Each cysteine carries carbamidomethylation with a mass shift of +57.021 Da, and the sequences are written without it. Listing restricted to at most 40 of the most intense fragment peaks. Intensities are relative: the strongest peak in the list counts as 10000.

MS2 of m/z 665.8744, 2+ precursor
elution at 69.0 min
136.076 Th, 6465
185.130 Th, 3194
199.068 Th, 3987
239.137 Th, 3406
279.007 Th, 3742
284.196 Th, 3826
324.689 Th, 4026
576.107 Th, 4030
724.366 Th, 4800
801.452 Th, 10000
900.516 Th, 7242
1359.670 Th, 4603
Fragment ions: 801.452 y(7); 900.516 y(8); 185.130 b(2); 284.196 b(3)
Leading candidate: ALVM[+15.9949]VGELDVLR
Confidence: very likely, 90%
Also possible: -
Modified residues: oxidation on M4
Formula: C58H103N15O18S
Precursor error: +1.2 ppm
Intensity explained: 41%
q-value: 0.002
Source protein: DNA, SC102 (AO090102000588, Q2UA10)
Observed mass: 1329.734 Da

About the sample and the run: The study covers Lathyrus oleraceus and Aspergillus oryzae RIB40. Sample conditions: material: aqueous extract of colonized pea; time: 7 days; medium: whole yellow pea (solid-state fermentation). Enzyme: trypsin. Recorded on Orbitrap Exploris 480.